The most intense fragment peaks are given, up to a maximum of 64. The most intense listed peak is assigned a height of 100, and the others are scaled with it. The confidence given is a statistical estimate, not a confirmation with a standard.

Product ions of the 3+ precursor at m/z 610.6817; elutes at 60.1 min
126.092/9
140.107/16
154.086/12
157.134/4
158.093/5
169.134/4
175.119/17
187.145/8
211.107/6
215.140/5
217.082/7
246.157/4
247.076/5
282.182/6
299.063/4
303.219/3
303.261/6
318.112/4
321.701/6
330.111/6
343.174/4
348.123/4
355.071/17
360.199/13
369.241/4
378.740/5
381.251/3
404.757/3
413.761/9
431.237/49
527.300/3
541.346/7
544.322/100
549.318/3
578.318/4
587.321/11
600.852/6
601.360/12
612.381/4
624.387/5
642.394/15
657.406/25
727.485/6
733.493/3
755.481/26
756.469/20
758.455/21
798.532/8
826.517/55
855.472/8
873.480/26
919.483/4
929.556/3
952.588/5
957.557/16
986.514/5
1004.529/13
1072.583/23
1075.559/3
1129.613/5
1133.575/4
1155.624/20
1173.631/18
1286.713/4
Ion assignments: y1 = 175.119, y2 = 246.157, y3 = 360.199, y4 = 431.237, y5 = 544.322, y6 = 657.406, y7 = 758.455, y8 = 873.480, y9 = 1004.529, y10 = 1075.559, b4 = 541.346, b5 = 642.394, b5^2 = 321.701, b6 = 755.481, b7 = 826.517, b7^2 = 413.761, b8 = 957.557, b9 = 1072.583, b10 = 1173.631, b10^2 = 587.321, b11 = 1286.713, y1-NH3 = 158.093, y3-NH3 = 343.174, y5-NH3 = 527.300, y8-H2O = 855.472, y9-H2O = 986.514, b5-H2O = 624.387, b6-H2O^2 = 369.241, b7-H2O^2 = 404.757, b10-H2O = 1155.624, b10-H2O^2 = 578.318, a6 = 727.485, a8 = 929.556, internal TL-CO = 187.145, internal TL = 215.140, internal DT = 217.082, internal MD = 247.076, internal AMD = 318.112, internal MDT-H2O = 330.111, internal MDT = 348.123
Peptide call: TRVK[Propionyl]TLAMDTILANAR 90%
Matched intensity: 77% | Backbone bonds with an ion: 12 of 15 | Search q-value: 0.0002 | Residues whose order the peaks leave open: T1-K4

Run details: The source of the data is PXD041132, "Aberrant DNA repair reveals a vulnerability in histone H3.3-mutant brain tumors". The sample comes from Homo sapiens. Experimental condition: strain: U2OS; material: cells (histone gel bands from total extract). For digestion, trypsin was used. The measurements used Q Exactive HF as the mass spectrometer and HCD for fragmentation.